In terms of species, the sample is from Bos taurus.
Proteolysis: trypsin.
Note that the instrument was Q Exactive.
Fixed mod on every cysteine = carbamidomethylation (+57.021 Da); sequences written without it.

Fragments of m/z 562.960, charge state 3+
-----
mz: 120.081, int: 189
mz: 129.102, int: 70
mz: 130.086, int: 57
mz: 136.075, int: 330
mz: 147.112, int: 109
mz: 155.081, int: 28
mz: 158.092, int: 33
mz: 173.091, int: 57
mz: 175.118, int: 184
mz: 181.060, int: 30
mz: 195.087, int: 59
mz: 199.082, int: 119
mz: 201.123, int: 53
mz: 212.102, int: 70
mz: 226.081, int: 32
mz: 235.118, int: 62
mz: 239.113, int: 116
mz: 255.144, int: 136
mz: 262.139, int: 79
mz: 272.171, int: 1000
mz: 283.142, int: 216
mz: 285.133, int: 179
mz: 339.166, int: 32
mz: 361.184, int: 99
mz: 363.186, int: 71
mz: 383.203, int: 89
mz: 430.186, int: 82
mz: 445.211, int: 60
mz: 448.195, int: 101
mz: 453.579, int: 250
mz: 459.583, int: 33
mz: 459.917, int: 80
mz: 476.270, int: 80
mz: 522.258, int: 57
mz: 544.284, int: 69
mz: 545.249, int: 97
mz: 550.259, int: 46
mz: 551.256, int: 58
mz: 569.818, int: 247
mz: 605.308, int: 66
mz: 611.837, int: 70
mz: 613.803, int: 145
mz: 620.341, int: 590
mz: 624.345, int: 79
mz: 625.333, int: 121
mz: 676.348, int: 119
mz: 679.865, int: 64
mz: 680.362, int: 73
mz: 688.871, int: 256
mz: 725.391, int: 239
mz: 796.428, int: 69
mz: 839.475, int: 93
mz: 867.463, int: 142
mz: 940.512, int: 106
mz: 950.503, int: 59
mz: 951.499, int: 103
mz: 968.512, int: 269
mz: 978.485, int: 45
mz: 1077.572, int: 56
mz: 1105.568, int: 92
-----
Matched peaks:
  272.17 y2
  620.34 y12++
  136.08 Y immonium
  688.87 y13++
  569.82 y11++
  725.39 y7
  283.14 a2
  120.08 F immonium
  175.12 y1
  285.13 int. FH
  255.14 y2-NH3
  239.11 int. HT
  951.50 y9-NH3
  448.20 b3
  383.20 y3-H2O
  430.19 b3-H2O
  680.36 y13-NH3++
  679.87 y13-H2O++
  173.09 int. TA
  158.09 y1-NH3
  459.58 y13+++
  155.08 int. PG
Peptide: YFHTAVSRPGLGEPR (prob. 99%)
PTMs: none; Elemental formula: C76H115N23O21; Intensity explained: 57%; Cleavages seen: 6 of 14; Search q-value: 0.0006